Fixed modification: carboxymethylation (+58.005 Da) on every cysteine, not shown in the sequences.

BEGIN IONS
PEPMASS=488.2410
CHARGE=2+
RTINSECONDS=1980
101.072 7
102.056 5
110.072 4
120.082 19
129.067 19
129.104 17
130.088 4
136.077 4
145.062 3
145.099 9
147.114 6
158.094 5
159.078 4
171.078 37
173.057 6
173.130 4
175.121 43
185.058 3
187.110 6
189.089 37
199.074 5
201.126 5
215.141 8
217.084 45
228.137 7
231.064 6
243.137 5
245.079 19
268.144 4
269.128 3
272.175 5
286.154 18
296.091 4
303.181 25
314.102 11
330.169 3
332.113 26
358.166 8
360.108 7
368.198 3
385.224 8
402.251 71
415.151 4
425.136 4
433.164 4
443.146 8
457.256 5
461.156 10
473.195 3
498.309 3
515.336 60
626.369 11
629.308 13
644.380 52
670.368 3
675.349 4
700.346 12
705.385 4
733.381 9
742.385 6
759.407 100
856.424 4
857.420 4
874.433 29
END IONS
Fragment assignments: 175.121 [y1]; 303.181 [y2]; 402.251 [y3]; 515.336 [y4]; 644.380 [y5]; 759.407 [y6]; 874.433 [y7]; 217.084 [b2]; 332.113 [b3]; 461.156 [b4]; 158.094 [y1-NH3]; 286.154 [y2-NH3]; 385.224 [y3-NH3]; 498.309 [y4-NH3]; 626.369 [y5-H2O]; 742.385 [y6-NH3]; 856.424 [y7-H2O]; 199.074 [b2-H2O]; 314.102 [b3-H2O]; 443.146 [b4-H2O]; 189.089 [a2]; 433.164 [a4]; 215.141 [int EI-CO]; 228.137 [int VQ]; 231.064 [int DD]; 243.137 [int EI]; 245.079 [int DE]; 358.166 [int DEI]; 360.108 [int DDE]; 473.195 [int DDEI]; 101.072 [imm. Q]; 102.056 [imm. E]
Peptide: TDDEIVQR
Estimated probability: 0.99
Mods: none; Elemental formula: C39H66N12O17; Mass error: +0.6 ppm; Cleavages seen: 7 of 7; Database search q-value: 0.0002

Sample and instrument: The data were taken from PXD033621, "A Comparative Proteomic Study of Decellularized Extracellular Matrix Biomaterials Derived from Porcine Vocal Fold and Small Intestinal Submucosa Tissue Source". Source organism: Sus scrofa. Sample conditions: material: small intestinal submucosa; treatment: decellularized (commercial). Digested with trypsin. MS instrument: Orbitrap Fusion.